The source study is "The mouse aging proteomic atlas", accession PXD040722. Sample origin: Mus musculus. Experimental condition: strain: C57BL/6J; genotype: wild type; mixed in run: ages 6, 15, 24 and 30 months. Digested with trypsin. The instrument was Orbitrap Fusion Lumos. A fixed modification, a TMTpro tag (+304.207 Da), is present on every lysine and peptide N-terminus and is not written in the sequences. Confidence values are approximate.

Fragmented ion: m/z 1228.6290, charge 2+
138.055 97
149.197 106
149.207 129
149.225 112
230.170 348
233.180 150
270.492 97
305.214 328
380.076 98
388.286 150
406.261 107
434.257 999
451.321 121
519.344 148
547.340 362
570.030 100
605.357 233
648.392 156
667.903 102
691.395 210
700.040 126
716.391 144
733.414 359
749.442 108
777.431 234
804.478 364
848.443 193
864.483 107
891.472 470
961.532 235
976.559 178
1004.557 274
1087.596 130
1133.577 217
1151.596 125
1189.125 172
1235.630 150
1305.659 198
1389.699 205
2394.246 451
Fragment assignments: [(305.214, "cleaved tag"), (406.261, "a(1)"), (434.257, "b(1)"), (451.321, "y(1)"), (519.344, "a(2)"), (547.340, "b(2)"), (605.357, "y(3)"), (648.392, "b(3)"), (716.391, "y(4)-NH3"), (733.414, "y(4)"), (777.431, "b(4)"), (848.443, "y(5)"), (891.472, "b(5)"), (961.532, "y(6)"), (976.559, "a(6)"), (1004.557, "b(6)"), (1087.596, "b(7)-CH4SO"), (1133.577, "y(8)"), (1151.596, "b(7)"), (1305.659, "y(10)")]
Best candidate: EITENLM[Oxidation]ATGDLDQD[Dehydrated]GK
Reliability: 90%
Modified residues: oxidation on M7 and dehydration on D15
Molecular formula: C91[13C]14H172N22[15N]4O38S
Mass error: +1.5 ppm
Explained intensity: 61%
Cleavages seen: 13 of 16
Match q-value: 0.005
Protein's organism: Mus musculus